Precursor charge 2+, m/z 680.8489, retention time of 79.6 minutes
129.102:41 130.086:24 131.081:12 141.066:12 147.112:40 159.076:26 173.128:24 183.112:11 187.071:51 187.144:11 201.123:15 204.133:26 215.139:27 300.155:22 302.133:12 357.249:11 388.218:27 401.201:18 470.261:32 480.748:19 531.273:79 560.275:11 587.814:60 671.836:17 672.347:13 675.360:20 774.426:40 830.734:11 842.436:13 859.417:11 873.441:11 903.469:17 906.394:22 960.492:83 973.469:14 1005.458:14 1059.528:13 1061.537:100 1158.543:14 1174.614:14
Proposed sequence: GEITGEVRMPSGK (0.50); else GELTGEVRMPSGK (0.50)
I/L variants: identical fragment masses.
Observed mass: 1359.683 Da
What each peak is (top candidate):
129.102 41 y1-18
130.086 24 y1-17
131.081 12 unassigned
141.066 12 unassigned
147.112 40 y1
159.076 26 a2
173.128 24 unassigned
183.112 11 unassigned
187.071 51 b2
187.144 11 internal IT-28
201.123 15 unassigned
204.133 26 y2
215.139 27 internal IT
300.155 22 b3
302.133 12 unassigned
357.249 11 unassigned
388.218 27 y4
401.201 18 b4
470.261 32 unassigned
480.748 19 y9^2
531.273 79 y10^2
560.275 11 unassigned
587.814 60 y11^2
671.836 17 prec-18^2
672.347 13 unassigned
675.360 20 y6
774.426 40 y7
830.734 11 unassigned
842.436 13 b8
859.417 11 unassigned
873.441 11 unassigned
903.469 17 y8
906.394 22 unassigned
960.492 83 y9
973.469 14 b9
1005.458 14 unassigned
1059.528 13 unassigned
1061.537 100 y10
1158.543 14 unassigned
1174.614 14 y11

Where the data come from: This sample is of Homo sapiens origin. The sample: material: colorectal tissue, microdissected cells (FFPE); clinical group: normal mucosa. Protease for the digest: trypsin. The fragmentation method was HCD.